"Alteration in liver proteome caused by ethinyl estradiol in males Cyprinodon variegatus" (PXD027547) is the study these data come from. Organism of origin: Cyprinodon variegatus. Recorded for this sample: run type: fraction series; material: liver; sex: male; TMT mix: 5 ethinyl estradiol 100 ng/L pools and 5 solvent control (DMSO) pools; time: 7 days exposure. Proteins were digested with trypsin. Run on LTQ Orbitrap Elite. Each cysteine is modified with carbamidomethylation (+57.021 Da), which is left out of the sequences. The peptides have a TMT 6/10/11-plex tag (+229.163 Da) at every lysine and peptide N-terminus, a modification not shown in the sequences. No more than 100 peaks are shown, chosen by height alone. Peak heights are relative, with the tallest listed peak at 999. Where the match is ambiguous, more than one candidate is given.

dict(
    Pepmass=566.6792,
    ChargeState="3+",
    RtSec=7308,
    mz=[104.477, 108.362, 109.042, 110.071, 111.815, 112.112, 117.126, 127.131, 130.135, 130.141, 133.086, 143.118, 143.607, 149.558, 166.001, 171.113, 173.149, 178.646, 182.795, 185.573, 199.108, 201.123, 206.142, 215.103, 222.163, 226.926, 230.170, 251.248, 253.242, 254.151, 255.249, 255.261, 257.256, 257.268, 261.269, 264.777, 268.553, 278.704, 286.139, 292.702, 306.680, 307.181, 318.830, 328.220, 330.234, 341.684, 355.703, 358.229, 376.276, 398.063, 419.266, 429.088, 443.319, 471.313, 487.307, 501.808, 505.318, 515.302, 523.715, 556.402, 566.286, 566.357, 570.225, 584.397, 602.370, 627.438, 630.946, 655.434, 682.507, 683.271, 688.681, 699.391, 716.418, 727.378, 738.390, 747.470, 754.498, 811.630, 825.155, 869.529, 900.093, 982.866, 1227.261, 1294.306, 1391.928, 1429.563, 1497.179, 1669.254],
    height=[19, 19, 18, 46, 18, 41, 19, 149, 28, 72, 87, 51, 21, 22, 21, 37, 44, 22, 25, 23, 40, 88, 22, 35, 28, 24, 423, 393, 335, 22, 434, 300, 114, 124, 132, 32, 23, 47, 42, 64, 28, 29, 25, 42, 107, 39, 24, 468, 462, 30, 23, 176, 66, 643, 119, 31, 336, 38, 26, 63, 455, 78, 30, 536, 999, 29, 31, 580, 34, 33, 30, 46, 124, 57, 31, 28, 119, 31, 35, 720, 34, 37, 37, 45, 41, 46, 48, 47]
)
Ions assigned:
376.276 → y1 +K
505.318 → y2 +E
602.370 → y3 +P
716.418 → y4 +N
358.229 → b1 +Q
471.313 → b2 +I
584.397 → b3 +I
655.434 → b4 +A
754.498 → b5 +V
869.529 → b6 +D
487.307 → y2-H2O
699.391 → y4-NH3
330.234 → a1
443.319 → a2
556.402 → a3
627.438 → a4
143.118 → int. AV-CO
171.113 → int. AV
215.103 → int. VD
286.139 → int. AVD
230.170 → whole tag
127.131 → tag reporter
130.135 → tag reporter
130.141 → tag reporter
Shortlist:
1. QIIAVDINPEK (99%)
Formula: C71[13C]8H134N16[15N]2O22
Monoisotopic mass: 1697.0129 Da
Precursor error: +1.7 ppm
Matched intensity: 59%
Backbone bonds with an ion: 10 of 10
From protein: Alcohol dehydrogenase 1-like (A0A3Q2GMJ4)
Location: 219-229